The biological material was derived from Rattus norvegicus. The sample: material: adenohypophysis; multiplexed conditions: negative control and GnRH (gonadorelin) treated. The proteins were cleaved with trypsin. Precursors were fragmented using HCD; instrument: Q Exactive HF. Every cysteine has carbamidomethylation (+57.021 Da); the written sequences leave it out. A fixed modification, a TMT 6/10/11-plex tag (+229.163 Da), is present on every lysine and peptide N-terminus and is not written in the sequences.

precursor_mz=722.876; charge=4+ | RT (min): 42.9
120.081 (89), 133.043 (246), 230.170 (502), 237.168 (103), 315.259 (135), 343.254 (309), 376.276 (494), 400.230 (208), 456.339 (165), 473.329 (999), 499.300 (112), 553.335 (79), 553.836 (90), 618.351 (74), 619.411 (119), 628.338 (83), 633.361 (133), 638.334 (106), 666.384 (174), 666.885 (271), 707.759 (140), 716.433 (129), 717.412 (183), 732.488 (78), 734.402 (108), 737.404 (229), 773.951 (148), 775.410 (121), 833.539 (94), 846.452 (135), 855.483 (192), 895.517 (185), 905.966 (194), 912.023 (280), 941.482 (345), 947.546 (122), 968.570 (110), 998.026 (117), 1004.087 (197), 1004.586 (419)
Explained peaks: [(473.329, "y2"), (230.170, "intact tag"), (376.276, "y1"), (941.482, "b16++"), (133.043, "imm(C(cam))"), (737.404, "b5"), (905.966, "b15++"), (633.361, "y3"), (947.546, "b7"), (775.410, "b13-NH3++"), (998.026, "b17++"), (734.402, "y4"), (638.334, "b4"), (237.168, "y2++")]
Possible peptides: {"YSGTVPLPGIHQSEDALCTCPK": "90%"}
PTMs: only the fixed ones | Formula: C120[13C]8H204N30[15N]2O39S2 | Theoretical neutral mass: 2887.4614 Da | Matched intensity: 48% | Bonds covered: 10 of 21 | Source protein: Abelson helper integration site 1 (Ahi1, A0A8I5ZQ93) | Protein positions: 784-805 | Observed mass: 2887.475 Da | Order not shown by the fragments: Y1-T4, P6-L7, P8-D15